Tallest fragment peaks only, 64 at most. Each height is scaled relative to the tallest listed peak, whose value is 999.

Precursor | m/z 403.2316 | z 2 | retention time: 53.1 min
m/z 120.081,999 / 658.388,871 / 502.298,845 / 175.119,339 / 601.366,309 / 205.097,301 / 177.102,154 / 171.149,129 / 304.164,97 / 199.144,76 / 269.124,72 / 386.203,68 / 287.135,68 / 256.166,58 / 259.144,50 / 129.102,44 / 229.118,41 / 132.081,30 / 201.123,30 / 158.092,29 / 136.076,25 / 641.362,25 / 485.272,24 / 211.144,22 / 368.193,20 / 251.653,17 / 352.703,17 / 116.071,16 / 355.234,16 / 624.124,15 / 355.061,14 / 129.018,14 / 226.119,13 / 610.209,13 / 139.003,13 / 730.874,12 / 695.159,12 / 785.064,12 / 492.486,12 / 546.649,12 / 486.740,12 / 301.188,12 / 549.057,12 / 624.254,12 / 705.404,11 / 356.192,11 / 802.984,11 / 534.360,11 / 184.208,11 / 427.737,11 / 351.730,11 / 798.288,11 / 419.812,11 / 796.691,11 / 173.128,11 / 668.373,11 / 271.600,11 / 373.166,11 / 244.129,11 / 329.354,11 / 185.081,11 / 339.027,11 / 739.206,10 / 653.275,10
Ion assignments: 175.119 (y1 +R); 251.653 (y4^2 +VVE); 601.366 (y5 +V); 301.188 (y5^2); 658.388 (y6 +G); 205.097 (b2 +FG); 304.164 (b3 +V); 502.298 (b5 +VV); 158.092 (y1-NH3); 287.135 (y2-NH3); 386.203 (y3-NH3); 485.272 (y4-NH3); 641.362 (y6-NH3); 177.102 (a2); 171.149 (int(VV-CO)); 199.144 (int(VV)); 201.123 (int(VE-CO)); 229.118 (int(VE)); 256.166 (int(GVV)); 355.234 (int(GVVV)); 120.081 (imm F)
Peptide: FGVVVER
Conf.: 0.99
Modified residues: none; Elemental formula: C37H60N10O10; Matched intensity: 87%; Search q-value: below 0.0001; Species: Chlamydomonas reinhardtii; Observed mass: 804.449 Da; Order not fixed by the main ion series: none

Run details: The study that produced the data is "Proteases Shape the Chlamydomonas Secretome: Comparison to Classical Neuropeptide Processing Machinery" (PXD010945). The specimen is from Chlamydomonas reinhardtii. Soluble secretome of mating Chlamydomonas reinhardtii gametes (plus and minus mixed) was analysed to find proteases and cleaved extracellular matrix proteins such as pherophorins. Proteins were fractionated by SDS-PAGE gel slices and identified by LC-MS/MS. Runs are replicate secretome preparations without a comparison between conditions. Recorded for this sample: material: soluble secretome of mating gametes; extract: SDS-PAGE gel slice, tryptic digest. Proteins were digested with trypsin. Which instrument? Orbitrap Fusion.